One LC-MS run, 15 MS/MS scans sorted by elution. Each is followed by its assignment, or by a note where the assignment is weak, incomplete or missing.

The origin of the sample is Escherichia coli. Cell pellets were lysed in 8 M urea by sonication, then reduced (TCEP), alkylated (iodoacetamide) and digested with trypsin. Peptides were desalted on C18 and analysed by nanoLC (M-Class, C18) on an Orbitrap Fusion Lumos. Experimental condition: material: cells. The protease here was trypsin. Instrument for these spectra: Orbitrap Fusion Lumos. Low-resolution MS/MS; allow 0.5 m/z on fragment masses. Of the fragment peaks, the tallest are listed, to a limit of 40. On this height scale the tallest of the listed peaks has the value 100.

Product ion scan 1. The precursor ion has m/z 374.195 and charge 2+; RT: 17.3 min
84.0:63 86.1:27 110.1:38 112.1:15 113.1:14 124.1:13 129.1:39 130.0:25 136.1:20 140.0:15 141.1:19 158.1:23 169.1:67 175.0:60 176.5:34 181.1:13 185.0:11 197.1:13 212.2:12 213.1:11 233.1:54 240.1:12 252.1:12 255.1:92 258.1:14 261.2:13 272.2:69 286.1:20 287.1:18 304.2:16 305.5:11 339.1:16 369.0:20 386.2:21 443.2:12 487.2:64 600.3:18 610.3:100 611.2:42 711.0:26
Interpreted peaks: y1-18 129.1; y3 261.2; b4 487.2
Likeliest peptide: QMQVGGK
Est. probability: 45%
Other possibilities: AGQSVER picked at isotope +1 - 10%
Different peptides fit this precursor.

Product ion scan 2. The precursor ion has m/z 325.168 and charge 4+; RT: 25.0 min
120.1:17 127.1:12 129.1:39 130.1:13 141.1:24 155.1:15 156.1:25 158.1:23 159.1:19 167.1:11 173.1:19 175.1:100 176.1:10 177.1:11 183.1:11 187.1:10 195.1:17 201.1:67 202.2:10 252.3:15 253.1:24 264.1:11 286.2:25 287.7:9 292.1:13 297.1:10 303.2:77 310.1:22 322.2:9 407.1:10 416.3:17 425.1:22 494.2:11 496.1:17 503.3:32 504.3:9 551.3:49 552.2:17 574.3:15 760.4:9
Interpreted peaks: y1 175.1; a2 201.1; y4^2+ 252.3; y2-17 286.2; y5^2+ 287.7; y2 303.2; y3 416.3; y4 503.3; y4 M+1 504.3; y5 574.3; y7 760.4
Likeliest peptide: DIDGHDAASIKR
Est. probability: 99%
Modifications: none; Formula: C53H88N18O20; Matched intensity: 43%; Bonds covered: 6 of 11

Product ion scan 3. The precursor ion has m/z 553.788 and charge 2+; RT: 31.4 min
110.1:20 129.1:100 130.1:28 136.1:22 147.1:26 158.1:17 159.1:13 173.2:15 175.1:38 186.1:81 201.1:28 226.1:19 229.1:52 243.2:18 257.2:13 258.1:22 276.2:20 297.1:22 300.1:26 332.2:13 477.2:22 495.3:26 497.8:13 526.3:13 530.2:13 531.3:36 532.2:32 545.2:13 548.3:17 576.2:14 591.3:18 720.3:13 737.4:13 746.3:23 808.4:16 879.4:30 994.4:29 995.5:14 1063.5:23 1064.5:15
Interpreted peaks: y1-18 129.1; y1 147.1; a2 158.1; b2 186.1; b5 530.2; b7 746.3
Likeliest peptide: QGDTKDTITK
Est. probability: 70%

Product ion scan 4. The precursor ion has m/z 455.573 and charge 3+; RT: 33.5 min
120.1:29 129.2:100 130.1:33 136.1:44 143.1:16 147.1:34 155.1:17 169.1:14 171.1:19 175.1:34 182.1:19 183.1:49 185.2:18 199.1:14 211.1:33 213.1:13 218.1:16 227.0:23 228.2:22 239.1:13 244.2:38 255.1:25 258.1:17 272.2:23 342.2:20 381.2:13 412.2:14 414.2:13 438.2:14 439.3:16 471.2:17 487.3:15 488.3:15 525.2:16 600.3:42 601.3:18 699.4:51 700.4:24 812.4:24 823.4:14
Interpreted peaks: y1-18 129.2; imm. Y 136.1; y1 147.1; b2-18 182.1; b2-17 183.1; y2 218.1; y3 381.2; y7^2+ 412.2; b5-17 525.2; y7 823.4
Likeliest peptide: QAIKTPSEEYAK
Est. probability: 90%
Modifications: none; Formula: C60H97N15O21; Matched intensity: 32%; Bonds covered: 4 of 11

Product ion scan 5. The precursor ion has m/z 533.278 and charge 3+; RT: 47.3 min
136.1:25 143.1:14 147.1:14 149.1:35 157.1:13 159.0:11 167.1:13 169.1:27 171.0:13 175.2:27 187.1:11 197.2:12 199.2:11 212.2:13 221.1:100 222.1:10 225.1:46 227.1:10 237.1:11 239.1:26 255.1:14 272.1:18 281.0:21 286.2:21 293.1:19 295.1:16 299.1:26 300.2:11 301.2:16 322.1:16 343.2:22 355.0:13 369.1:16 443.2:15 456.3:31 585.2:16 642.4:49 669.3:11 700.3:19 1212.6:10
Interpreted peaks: y1-18 157.1; y1 175.2; y2-17 255.1; y2 272.1; y5^2+ 293.1; y3 343.2; b5 443.2; y4 456.3; y5 585.2; y6 642.4; b7 669.3
Likeliest peptide: GGLKSPEASEGEIAPR
Est. probability: 99%
Modifications: none; Formula: C67H112N20O25; Matched intensity: 28%; Bonds covered: 8 of 15

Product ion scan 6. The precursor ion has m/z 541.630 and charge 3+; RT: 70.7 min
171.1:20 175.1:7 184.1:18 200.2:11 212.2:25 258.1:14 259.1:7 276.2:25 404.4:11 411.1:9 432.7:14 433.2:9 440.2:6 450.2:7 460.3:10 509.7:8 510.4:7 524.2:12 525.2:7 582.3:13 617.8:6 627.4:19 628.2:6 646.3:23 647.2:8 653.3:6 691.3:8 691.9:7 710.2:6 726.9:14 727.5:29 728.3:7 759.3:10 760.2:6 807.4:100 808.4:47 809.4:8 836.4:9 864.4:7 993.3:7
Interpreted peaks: b2 171.1; y2-18 258.1; y2 276.2; b8^2+ 432.7; y4 460.3; b11^2+ 582.3; b12^2+ 617.8; y11^2+ 627.4; y6 646.3; y6 M+1 647.2; y12^2+ 691.3; y13^2+ 726.9; b7 727.5; b7 M+1 728.3; y7 759.3; y7 M+1 760.2; b8 864.4
Likeliest peptide: AVAKVEEHIADALEK
Est. probability: 99%
Modifications: none; Formula: C71H119N19O24; Matched intensity: 41%; Bonds covered: 9 of 14

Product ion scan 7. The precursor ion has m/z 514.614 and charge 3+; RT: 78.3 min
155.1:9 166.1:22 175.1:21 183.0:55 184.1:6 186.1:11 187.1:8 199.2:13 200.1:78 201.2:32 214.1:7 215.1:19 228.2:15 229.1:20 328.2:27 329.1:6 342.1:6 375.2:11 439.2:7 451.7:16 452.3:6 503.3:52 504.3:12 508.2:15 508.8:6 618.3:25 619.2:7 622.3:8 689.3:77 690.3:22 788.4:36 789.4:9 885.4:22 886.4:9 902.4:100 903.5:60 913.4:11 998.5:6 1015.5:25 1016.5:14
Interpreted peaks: y1 175.1; b2-18 183.0; b4^2+ 215.1; prec-18^3+ 508.8; y8 885.4; y8 M+1 886.4; b9 913.4; y9 998.5
Likeliest peptide: LSDIDLQAGNLNIR
Est. probability: 90%
Modifications: none; Formula: C65H112N20O23; Matched intensity: 16%; Bonds covered: 5 of 13

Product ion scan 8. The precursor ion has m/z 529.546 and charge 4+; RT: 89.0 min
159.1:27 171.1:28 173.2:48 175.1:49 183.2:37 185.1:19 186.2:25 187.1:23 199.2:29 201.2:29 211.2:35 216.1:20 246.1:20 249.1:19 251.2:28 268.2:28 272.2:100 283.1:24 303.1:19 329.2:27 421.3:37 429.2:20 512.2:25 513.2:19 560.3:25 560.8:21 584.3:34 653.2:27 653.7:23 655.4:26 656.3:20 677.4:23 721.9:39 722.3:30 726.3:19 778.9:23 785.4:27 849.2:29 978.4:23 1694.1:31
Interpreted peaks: imm. W 159.1; y1 175.1; a2 183.2; b2 211.2; y3 329.2; y7^2+ 421.3; y9^2+ 560.8; y5 584.3; y10^2+ 653.2; b6-18 655.4; y11^2+ 721.9; y12^2+ 778.9
Likeliest peptide: LPLVHLHWYDKEVRPGR
Est. probability: 99%
Modifications: none; Formula: C99H151N29O23; Matched intensity: 33%; Bonds covered: 9 of 16

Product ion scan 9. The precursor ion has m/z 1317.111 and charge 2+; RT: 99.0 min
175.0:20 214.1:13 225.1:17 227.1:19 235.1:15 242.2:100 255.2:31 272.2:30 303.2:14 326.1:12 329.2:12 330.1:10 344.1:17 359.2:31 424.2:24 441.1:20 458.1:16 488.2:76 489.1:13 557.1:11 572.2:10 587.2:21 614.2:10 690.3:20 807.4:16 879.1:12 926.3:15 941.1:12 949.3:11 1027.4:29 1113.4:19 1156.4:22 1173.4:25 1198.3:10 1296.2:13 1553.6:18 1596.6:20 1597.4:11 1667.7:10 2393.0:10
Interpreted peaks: y1 175.0; a2 214.1; b2-17 225.1; b2 242.2; y2-17 255.2; y2 272.2; y3 359.2; b4-18 424.2; y4 488.2; y4 M+1 489.1; b5-17 572.2; y6 690.3; y14^2+ 807.4; y8-17 926.3; b8 or y17-18^2+ 949.3; y9-17 1027.4; y10-17 1156.4; y10 1173.4; y15-17 1667.7
Likeliest peptide: LQISFEC[Carbamidomethyl]AAPEVDETPRSDESPR
Est. probability: 90%
Modifications: carbamidomethylation on C7; Formula: C110H173N31O42S; Matched intensity: 63%; Bonds covered: 8 of 22

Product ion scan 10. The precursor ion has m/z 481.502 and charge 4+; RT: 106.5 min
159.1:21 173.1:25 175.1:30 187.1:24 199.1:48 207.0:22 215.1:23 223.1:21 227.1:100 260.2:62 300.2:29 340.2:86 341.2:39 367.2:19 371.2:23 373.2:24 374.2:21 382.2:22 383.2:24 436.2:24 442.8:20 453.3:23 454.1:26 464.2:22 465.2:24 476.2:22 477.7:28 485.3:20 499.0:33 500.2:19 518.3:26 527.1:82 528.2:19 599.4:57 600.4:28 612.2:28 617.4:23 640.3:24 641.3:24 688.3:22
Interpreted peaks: y1 175.1; y4^2+ 300.2; b3 371.2; b8^2+ 464.2; y9^2+ 499.0; b4 527.1; b4 M+1 528.2; y4 599.4; y4 M+1 600.4; b5 640.3
Likeliest peptide: RDVRIEGTGILGGM[Oxidation]NYR
Est. probability: 90%
Modifications: oxidation on M14; Formula: C80H135N27O26S; Matched intensity: 28%; Bonds covered: 6 of 16

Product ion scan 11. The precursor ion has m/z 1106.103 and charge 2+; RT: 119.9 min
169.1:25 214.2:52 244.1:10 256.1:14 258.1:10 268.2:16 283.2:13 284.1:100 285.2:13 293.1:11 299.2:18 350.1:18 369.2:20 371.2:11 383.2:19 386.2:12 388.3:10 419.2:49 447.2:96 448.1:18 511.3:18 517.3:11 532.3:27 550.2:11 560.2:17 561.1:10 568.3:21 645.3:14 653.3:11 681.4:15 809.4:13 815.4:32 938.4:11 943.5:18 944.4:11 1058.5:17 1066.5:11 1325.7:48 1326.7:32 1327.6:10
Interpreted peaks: b3 214.2; a4 299.2; y3-17 371.2; y3 388.3; y4 517.3; y5 645.3; y7 815.4; y8 943.5; y8 M+1 944.4; y9 1058.5; y12 1325.7; y12 M+1 1326.7
Likeliest peptide: GGVIPGEYIPAVDKGIQEQLK
Est. probability: 90%
Modifications: none; Formula: C100H163N25O31; Matched intensity: 31%; Bonds covered: 8 of 20

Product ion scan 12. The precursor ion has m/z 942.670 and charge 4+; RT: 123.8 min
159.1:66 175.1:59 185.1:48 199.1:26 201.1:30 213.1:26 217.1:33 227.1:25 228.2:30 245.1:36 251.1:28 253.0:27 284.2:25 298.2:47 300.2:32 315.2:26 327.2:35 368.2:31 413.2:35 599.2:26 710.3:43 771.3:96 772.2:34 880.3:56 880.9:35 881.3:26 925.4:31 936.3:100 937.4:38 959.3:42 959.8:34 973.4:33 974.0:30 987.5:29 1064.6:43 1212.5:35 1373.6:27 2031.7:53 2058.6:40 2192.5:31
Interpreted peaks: imm. W 159.1; y1 175.1; y6 710.3; b7 771.3; b7 M+1 772.2; b15^2+ 880.9; y8 936.3; y8 M+1 937.4; b16^2+ 973.4; a9 987.5; y10 1212.5; a12 1373.6
Likeliest peptide: GAHSRFDFPDRDDENWLC[Carbamidomethyl]HSLYLPESESMTR
Est. probability: 90%
Modifications: carbamidomethylation on C18; Formula: C162H235N47O54S2; Matched intensity: 38%; Bonds covered: 7 of 30

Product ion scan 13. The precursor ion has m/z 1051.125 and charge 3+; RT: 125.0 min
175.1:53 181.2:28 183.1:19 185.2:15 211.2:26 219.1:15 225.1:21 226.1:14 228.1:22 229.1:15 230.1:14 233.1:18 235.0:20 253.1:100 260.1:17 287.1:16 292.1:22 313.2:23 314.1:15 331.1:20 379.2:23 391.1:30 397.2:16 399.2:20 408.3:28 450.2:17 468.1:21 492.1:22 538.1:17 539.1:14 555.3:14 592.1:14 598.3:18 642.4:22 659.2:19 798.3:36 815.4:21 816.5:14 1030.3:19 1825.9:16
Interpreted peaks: y1 175.1; a2 225.1; b2-18 or b5^2+ 235.0; b2 253.1; b3-18 292.1; y2-18 313.2; y2 331.1; b4-18 379.2; b4 397.2; y6^2+ 408.3; b5-18 450.2; b5 468.1; y4-17 598.3; y17^3+ 659.2; y6-17 798.3; y6 815.4; b10 1030.3
Likeliest peptide: HDGSAATC[Carbamidomethyl]DDFVQAMEDASNVDLSHFRR
Est. probability: 90%
Modifications: carbamidomethylation on C8; Formula: C129H195N41O48S2; Matched intensity: 53%; Bonds covered: 8 of 27

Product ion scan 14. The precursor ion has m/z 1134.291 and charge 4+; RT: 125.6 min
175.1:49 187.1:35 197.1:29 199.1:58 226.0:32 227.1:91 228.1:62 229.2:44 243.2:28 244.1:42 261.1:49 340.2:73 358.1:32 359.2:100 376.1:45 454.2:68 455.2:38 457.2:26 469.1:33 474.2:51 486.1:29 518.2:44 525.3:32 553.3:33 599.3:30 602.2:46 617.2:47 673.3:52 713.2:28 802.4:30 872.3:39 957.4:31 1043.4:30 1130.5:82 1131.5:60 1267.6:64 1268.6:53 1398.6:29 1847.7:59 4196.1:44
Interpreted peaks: y1 175.1; y3 359.2; y4-17 457.2; y4 474.2; b5 518.2; b6-18 599.3; y5 602.2; b6 617.2; y6 673.3; y7 802.4; b9 957.4; y9 1043.4; y10 1130.5; y10 M+1 1131.5; y11 1267.6; y11 M+1 1268.6; y12 1398.6; y16 1847.7
Likeliest peptide: AAMEDVLKVQDQNQIPELNVYQC[Carbamidomethyl]GTYQMHSLQEAQDIAR
Est. probability: 90%
Modifications: carbamidomethylation on C23; Formula: C192H305N55O66S3; Matched intensity: 48%; Bonds covered: 14 of 38

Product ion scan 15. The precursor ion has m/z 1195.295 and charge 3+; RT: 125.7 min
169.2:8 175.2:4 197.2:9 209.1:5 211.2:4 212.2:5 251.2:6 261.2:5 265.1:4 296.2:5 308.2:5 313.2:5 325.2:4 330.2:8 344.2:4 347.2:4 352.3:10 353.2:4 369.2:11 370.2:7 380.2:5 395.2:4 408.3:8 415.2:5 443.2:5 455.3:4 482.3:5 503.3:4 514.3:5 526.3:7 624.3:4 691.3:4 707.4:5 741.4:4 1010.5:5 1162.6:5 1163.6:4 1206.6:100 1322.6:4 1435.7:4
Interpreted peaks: y1 175.2; b2-18 212.2; b3-18 313.2; y3-17 352.3; y3 369.2; b7^2+ 380.2; y4 482.3; b5 503.3; b7-18 741.4; y8 1010.5; y10 1206.6
Likeliest peptide: KTTGDKQAFHSAHVQPVFAVLDPVYTYTLPPR
Est. probability: 90%
Modifications: none; Formula: C166H251N43O46; Matched intensity: 52%; Bonds covered: 7 of 31